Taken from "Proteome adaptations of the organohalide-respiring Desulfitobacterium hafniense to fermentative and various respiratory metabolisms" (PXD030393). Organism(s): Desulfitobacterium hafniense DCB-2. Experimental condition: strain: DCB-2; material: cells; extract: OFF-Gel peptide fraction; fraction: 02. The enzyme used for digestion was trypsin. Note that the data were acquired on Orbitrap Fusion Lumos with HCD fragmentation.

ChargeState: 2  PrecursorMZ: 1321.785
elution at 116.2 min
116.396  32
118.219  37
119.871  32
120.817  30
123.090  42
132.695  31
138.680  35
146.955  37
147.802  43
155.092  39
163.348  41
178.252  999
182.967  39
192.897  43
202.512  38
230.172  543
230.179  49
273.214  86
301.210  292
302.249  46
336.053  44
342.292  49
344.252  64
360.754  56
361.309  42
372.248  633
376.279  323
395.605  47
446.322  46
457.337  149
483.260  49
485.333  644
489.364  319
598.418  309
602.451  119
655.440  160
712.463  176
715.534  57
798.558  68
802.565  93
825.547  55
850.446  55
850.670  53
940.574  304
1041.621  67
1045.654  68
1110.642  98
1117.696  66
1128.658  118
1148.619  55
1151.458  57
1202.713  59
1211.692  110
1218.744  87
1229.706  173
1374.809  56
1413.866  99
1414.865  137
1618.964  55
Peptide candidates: {"(tmt)-AAILGGLDTSTPVTANESLILK(tmt)": "99%"}
Mods: a TMT 6/10/11-plex tag on the N-terminus and a TMT 6/10/11-plex tag on K22
Molecular formula: C112[13C]8H206N26[15N]2O37
Calculated mass: 2641.5308 Da
Bonds covered: 17 of 21
Taxon: Desulfitobacterium hafniense
Residues the ladder does not order: P12-A15, N16-E17
Identified fragments: b3+ 485.333, b2+ 372.248, whole tag 230.172, y1+ 376.279, y2+ 489.364, b4+ 598.418, b8+ 940.574, b1+ 301.210, b6+ 712.463, b11+ 1229.706, b5+ 655.440, a3+ 457.337, y11+ isotope 1414.865, y3+ 602.451, b10+ 1128.658, b11-H2O+ 1211.692, y11+ 1413.866, b10-H2O+ 1110.642, y5+ 802.565, a1+ 273.214, y7+ 1045.654, b9+ 1041.621, a2+ 344.252, y4+ 715.534, b7+ 825.547, int PVTAN 483.260